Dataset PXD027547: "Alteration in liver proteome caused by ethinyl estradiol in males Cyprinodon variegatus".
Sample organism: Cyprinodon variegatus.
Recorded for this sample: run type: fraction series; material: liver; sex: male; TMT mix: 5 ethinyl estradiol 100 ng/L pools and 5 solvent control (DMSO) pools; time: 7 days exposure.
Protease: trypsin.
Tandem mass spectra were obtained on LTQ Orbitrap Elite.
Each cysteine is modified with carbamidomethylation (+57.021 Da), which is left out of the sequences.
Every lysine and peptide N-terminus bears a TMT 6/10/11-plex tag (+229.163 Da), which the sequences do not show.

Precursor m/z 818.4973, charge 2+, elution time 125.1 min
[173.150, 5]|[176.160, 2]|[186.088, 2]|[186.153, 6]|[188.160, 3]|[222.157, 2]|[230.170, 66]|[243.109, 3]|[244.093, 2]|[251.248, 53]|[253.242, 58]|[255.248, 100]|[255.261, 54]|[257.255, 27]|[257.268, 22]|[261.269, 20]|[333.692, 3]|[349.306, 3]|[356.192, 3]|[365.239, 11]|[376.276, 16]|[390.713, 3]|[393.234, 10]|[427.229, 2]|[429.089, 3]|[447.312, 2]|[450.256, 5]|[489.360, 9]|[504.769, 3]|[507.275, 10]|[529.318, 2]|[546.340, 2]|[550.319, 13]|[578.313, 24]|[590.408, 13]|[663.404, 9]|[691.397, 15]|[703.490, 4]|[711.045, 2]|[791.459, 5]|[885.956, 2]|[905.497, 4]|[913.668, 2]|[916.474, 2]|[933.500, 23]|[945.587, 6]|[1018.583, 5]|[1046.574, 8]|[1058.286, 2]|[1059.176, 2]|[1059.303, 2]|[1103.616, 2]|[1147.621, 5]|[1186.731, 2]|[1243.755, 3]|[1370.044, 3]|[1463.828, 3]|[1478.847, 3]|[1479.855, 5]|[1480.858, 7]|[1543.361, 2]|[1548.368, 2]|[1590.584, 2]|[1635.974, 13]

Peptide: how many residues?
Residues: 11.

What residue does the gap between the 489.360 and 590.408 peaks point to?
It works out to 101.048, which fits threonine (T) (residue mass 101.048).

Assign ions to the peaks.
186.09 -> internal-GGA | 230.17 -> tag ion | 356.19 -> internal-LQN | 365.24 -> a1 | 376.28 -> y1 | 393.23 -> b1 | 427.23 -> internal-ALQN | 450.26 -> b2 | 489.36 -> y2 | 507.28 -> b3 | 550.32 -> a4 | 578.31 -> b4 | 590.41 -> y3 | 663.40 -> a5 | 691.40 -> b5 | 703.49 -> y4 | 905.50 -> a7 | 916.47 -> b7-NH3 | 933.50 -> b7 | 945.59 -> y6 | 1018.58 -> a8 | 1046.57 -> b8 | 1147.62 -> b9 | 1186.73 -> y9 | 1243.76 -> y10 | 1635.97 -> precursor

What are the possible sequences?
  YGGALQNLTLK, probability 99%

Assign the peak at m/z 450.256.
Ion b2 is the peak at m/z 450.256: the first 2 residues (YG), charge 1+.

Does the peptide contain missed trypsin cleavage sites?
No, none.

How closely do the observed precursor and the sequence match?
+2.4 ppm, based on a calculated m/z of 818.4953.